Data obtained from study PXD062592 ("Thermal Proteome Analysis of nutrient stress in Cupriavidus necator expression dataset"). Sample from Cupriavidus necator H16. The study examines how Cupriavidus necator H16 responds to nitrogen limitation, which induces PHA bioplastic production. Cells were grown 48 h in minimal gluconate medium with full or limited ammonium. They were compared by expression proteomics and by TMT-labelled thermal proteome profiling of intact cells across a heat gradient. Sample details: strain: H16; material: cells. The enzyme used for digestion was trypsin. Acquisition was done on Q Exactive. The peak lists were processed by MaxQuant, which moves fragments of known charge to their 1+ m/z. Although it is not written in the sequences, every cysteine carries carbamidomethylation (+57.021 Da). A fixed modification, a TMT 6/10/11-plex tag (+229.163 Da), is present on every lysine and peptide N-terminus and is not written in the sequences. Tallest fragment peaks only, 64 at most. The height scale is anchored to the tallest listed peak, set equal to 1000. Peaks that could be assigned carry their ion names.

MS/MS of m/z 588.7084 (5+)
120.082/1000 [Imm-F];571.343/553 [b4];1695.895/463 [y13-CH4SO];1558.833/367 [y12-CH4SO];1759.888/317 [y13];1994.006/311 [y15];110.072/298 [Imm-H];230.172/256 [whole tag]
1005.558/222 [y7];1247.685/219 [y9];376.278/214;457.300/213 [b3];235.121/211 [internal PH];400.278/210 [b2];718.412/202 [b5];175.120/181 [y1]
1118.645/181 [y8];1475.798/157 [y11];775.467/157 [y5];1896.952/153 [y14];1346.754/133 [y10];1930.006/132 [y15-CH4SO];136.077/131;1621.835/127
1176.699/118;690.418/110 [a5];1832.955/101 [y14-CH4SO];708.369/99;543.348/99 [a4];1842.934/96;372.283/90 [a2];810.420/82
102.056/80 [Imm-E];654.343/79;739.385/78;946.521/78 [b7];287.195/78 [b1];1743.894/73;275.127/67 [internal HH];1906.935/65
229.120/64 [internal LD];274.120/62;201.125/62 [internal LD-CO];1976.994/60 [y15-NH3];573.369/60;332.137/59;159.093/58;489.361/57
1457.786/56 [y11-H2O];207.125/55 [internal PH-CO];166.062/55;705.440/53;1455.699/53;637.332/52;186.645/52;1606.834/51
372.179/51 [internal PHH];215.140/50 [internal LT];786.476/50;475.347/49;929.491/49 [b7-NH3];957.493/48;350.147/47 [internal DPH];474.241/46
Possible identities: {"GIGNFLDPHHM[Oxidation]EVELTEGEGKR": "medium", "GIGNFLDPHH[Oxidation]MEVELTEGEGKR": "very low", "GIGNFLDPH[Oxidation]HMEVELTEGEGKR": "very low"}
Protein: Dihydrolipoyl dehydrogenase (pdhL, Q0KBV8); Protein positions: 229-250; Organism: Cupriavidus necator; Neutral mass: 2938.506 Da